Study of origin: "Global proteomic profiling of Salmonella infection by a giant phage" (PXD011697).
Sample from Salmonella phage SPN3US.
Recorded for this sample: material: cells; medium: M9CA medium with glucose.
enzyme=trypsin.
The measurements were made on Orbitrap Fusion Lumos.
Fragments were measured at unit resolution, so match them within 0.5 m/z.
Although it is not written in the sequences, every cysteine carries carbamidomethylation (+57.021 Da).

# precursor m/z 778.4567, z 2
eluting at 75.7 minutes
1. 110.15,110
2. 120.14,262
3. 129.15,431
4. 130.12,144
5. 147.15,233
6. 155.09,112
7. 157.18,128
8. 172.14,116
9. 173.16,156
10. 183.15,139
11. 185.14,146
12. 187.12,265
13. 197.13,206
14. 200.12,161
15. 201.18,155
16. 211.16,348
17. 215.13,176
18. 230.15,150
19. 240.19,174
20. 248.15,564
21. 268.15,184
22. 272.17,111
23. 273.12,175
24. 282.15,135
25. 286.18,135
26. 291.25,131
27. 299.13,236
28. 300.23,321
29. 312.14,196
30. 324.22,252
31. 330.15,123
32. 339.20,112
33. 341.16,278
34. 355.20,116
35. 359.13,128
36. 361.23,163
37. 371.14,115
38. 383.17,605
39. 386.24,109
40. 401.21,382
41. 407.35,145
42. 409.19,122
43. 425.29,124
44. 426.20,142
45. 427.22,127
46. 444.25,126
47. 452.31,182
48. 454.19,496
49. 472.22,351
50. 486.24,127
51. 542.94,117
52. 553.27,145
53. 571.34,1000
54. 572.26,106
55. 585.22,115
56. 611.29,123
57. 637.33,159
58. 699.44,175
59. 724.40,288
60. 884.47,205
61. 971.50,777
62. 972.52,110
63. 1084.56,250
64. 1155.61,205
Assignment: ADLTAISGQKPLITK
Confidence: high
Modified residues: none
Chemical formula: C69H122N18O22
Calculated mass: 1554.8981 Da
Matched intensity: 55%
Stretches of unproven order: A1-D2, G8-Q9, P11-L12
Assigned peaks:
571.34,y5
971.50,y9
383.17,b4-H2O
248.15,y2
454.19,b5-H2O
129.15,y1-H2O
401.21,b4
472.22,b5
300.23,b3
187.12,b2
1084.56,y10
147.15,y1
884.47,y8
1155.61,y11
699.44,y6
361.23,y3
230.15,y2-H2O
553.27,y5-H2O
282.15,b3-H2O
486.24,y9++
444.25,a5
542.94,y10++
585.22,b6
272.17,a3
972.52,y9 isotope
572.26,y5 isotope